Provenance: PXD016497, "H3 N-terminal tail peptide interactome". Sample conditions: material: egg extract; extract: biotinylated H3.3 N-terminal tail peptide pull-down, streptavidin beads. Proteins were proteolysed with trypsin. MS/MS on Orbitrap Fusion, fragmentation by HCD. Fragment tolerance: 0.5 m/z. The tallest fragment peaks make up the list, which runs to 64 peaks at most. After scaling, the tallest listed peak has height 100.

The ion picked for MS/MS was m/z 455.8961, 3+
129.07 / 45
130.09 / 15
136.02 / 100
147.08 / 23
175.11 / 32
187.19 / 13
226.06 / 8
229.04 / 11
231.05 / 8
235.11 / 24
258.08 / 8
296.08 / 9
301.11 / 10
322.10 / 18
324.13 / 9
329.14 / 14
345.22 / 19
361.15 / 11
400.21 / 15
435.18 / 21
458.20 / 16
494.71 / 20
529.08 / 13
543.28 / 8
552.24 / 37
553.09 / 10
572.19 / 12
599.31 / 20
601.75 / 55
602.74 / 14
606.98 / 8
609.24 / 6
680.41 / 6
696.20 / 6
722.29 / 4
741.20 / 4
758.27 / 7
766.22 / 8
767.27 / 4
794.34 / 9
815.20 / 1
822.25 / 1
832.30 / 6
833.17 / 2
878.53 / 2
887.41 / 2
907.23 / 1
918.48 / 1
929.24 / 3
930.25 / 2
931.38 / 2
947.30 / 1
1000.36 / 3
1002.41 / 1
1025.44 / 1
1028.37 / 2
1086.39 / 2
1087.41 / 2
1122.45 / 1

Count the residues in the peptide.
The peptide is 10 residues long.

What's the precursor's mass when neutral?
Computed: 1364.666 Da. Method: (m/z − 1.00728) × 3.

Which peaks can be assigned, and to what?
mz,ion
136.02,Y immonium
175.11,y1+
235.11,a2+
322.10,y2+
324.13,b5-H2O++ or y7-H2O+++
435.18,y3+
494.71,y7++
543.28,y8-H2O++
552.24,y8++
572.19,y4+
601.75,y9++
794.34,b6+
832.30,y6+
833.17,y6+ iso1
931.38,b7+
1086.39,y8-NH3+
1087.41,y8-NH3+ iso1

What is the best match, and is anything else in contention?
YVDRMEHIFR (0.99)

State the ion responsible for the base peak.
m/z: 136.02 | Ion: Y immonium | Description: the immonium ion of tyrosine

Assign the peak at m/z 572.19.
The signal at m/z 572.19 is annotated y4+: the last 4 residues (HIFR), charge 1+.

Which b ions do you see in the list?
b6 and b7.